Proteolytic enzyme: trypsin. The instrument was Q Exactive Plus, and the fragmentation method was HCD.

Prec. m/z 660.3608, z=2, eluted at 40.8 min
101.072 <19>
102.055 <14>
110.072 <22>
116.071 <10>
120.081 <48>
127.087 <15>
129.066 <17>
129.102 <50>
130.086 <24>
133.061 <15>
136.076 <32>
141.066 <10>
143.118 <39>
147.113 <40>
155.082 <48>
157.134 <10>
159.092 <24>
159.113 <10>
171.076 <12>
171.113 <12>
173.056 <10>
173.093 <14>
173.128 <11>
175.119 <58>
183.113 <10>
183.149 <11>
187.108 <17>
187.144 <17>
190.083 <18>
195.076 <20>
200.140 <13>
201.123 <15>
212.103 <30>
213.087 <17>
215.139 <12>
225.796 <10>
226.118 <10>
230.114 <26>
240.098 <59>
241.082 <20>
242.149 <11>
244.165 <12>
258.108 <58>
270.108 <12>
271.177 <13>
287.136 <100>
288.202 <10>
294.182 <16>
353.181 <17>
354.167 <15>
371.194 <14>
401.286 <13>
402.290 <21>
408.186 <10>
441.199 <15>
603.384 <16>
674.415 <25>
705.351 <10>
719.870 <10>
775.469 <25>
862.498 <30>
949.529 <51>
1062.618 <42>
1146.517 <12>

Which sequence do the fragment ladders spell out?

The precursor's neutral mass is 1318.707 Da, given m/z 660.3608 and charge 2+.

y series, read from the C-terminus, starting from water plus a proton (19.018):
y1 175.119: +156.101 = R
y2 288.202: +113.083 = L/I
y3 401.286: +113.084 = L/I
y5 603.384: +202.098 = possibly T + T
y6 674.415: +71.031 = A
y7 775.469: +101.054 = T
y8 862.498: +87.029 = S
y9 949.529: +87.031 = S
y10 1062.618: +113.089 = L/I
Last y ion to MH+: 257.10 = perhaps C(+57.02) + P, or E + Q (order unknown)

Start at 1.007 (a proton) and follow the b series from the N-terminus:
b2 258.108: +257.101 = perhaps A + W, or C(+57.02) + P, or E + Q (order unknown)
b3 371.194: +113.086 = L/I

Together the steps give {257.101}LSSTA{202.098}LLR, with each open stretch written as its mass. Any L could be I.

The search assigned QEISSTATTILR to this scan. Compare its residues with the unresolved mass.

257.101: QE, 257.101 by calculation
202.098: TT, 202.095 by calculation
The peptide's calculated mass is 1318.709 Da.

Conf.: 0.99
Annotated peaks:
175.119  y1
288.202  y2
401.286  y3
603.384  y5
674.415  y6
775.469  y7
862.498  y8
949.529  y9
1062.618  y10
258.108  b2
371.194  b3
271.177  y2-17
240.098  b2-18
241.082  b2-17
353.181  b3-18
354.167  b3-17
441.199  b4-17
101.072  a1
230.114  a2
102.055  immonium E